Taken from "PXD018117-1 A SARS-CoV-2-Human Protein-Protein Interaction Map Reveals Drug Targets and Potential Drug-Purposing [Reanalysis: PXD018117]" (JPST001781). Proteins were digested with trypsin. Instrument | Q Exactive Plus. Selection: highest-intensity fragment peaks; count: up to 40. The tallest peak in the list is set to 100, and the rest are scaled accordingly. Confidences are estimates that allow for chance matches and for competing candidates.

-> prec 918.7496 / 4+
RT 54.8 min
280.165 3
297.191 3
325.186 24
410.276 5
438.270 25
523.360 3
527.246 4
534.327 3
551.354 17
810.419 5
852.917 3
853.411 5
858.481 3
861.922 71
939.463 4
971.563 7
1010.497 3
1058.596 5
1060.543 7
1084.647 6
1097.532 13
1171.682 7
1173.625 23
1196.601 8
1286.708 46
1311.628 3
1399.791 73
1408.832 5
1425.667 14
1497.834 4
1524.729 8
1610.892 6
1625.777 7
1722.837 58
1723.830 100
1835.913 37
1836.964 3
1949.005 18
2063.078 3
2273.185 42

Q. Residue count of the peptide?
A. 34 residues.

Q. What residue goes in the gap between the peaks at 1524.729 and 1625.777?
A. Difference 101.048, in line with threonine (T) (residue mass 101.048).

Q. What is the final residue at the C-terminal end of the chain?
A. Arginine, i.e. R.

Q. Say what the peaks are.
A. y7 = 810.419, y8 +E = 939.463, y9 +A = 1010.497, y10 +S = 1097.532, y11 +V = 1196.601, y12 +D = 1311.628, y13 +N = 1425.667, y14 +V = 1524.729, y15 +T = 1625.777, y16 +P = 1722.837, y16 2+ = 861.922, y17 +I = 1835.913, y18 +L = 1949.005, y21 +PNI = 2273.185, b10 = 1060.543, b11 +L = 1173.625, b12 +I = 1286.708, b13 +I = 1399.791, b15 +PN = 1610.892, y16-H2O 2+ = 852.917, y16-NH3 2+ = 853.411, int IPN = 325.186, int IIPN = 438.270, int PTVND = 527.246, int PNILI = 551.354, y16 13C = 1723.830

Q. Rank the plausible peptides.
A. DISPQAPTHILIIPNILIPTVNDVSAEHEQALGR
Certainty: firm

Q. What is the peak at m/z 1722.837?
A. mz=1722.837; ion=y16; description=the last 16 residues (PTVNDVSAEHEQALGR), charge 1+